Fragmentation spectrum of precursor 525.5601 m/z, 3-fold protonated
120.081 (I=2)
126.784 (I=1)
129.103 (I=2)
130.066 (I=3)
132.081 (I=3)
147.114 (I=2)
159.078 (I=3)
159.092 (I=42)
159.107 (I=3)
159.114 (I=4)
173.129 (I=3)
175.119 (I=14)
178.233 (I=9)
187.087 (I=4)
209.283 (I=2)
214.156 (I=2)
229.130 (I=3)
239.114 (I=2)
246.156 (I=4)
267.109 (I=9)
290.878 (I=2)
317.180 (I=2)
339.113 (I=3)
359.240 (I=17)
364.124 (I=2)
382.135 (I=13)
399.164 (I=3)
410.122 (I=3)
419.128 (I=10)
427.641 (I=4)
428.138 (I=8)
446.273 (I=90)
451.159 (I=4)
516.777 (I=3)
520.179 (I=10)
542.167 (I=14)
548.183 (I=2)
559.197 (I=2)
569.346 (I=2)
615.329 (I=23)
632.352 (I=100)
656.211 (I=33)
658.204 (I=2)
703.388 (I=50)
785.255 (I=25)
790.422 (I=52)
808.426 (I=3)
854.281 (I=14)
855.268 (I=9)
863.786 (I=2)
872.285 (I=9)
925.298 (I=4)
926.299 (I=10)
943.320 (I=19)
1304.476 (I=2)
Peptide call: HEDC[+57.0215]NESAWSLAR
Estimated probability: 99%
PTMs: carbamidomethylation on C4
Calculated mass: 1573.6580 Da
Error: +0.3 ppm
Intensity explained: 83%
From protein: Uncharacterized protein LOC113500911 (LOC113500911, A0A7E5WAG9)
Protein positions: 801-813
Taxon: Trichoplusia ni
Precursor neutral mass: 1573.658 Da
Order not shown by the fragments: H1-E2
Identified fragments:
mz,ion
159.078,int(SA)
159.092,imm W
175.119,y1
229.130,y2-NH3
239.114,a2
246.156,y2
267.109,b2
359.240,y3
364.124,b3-H2O
382.135,b3
427.641,b7-H2O^2
446.273,y4
542.167,b4
615.329,y5-NH3
632.352,y5
656.211,b5
703.388,y6
785.255,b6
790.422,y7
854.281,b7-H2O
872.285,b7
926.299,b8-NH3
943.320,b8

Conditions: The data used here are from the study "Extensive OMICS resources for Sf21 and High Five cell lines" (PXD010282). Organisms in this study: Spodoptera frugiperda and Trichoplusia ni. Experimental condition: strain: High Five; material: cells; extract: tryptic peptides, high pH reversed-phase prefractionated; method: MaxQuant Andromeda peak list, HCD FTMS. For digestion, trypsin was used. Where isotope peaks gave a fragment's charge, it was converted to its singly charged m/z.